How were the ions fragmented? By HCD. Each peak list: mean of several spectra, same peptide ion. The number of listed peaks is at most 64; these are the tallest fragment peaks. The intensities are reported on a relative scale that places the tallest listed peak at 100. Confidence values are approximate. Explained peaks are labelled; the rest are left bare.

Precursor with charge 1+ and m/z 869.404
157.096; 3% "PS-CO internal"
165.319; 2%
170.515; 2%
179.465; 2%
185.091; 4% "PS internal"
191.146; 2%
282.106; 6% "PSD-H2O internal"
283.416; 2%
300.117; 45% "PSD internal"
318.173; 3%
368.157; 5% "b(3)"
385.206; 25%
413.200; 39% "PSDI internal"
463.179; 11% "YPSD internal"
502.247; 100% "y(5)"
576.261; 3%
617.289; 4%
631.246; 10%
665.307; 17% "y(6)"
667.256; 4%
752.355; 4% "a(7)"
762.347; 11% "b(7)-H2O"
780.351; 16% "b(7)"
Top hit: GFYPSDIA
Probability: 99%
Calculated monoisotopic mass: 868.3967 Da; Explained intensity: 82%; Bonds covered: 3 of 7